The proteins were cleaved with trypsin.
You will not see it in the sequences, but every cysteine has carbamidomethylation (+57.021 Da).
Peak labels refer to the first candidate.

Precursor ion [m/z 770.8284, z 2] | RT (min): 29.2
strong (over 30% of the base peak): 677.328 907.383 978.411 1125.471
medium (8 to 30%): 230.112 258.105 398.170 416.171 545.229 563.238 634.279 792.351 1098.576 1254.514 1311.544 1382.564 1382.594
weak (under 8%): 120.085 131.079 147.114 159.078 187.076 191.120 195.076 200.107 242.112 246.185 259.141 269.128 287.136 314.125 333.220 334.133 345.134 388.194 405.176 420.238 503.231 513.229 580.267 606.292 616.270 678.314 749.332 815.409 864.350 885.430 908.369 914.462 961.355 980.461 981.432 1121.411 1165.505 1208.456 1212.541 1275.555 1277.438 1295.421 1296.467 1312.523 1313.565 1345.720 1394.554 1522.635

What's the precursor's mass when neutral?
It is 1539.642 Da, since (m/z − 1.00728) × 2 gives that value.

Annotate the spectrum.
{"131.079": "a2", "147.114": "y1", "159.078": "b2", "230.112": "b3", "246.185": "y2", "258.105": "int. AGE", "259.141": "a4", "269.128": "b4-H2O", "287.136": "b4", "333.220": "y3", "334.133": "int. GEF", "398.170": "b5-H2O", "405.176": "int. AGEF", "416.171": "b5", "420.238": "y4", "545.229": "b6-H2O", "563.238": "b6", "580.267": "y5", "606.292": "a7", "616.270": "b7-H2O", "634.279": "b7", "677.328": "y6", "749.332": "b8", "792.351": "y7", "864.350": "b9", "907.383": "y8", "961.355": "b10", "978.411": "y9", "1121.411": "b11", "1125.471": "y10", "1208.456": "b12", "1254.514": "y11", "1277.438": "b13-H2O", "1311.544": "y12", "1382.594": "y13", "1394.554": "b14"}

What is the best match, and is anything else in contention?
SAAGEFADDPCSSVK
Estimated probability: 0.99

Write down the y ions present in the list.
y1, y2, y3, y4, y5, y6, y7, y8, y9, y10, y11, y12 and y13.

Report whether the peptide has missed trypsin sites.
Missed sites: 0.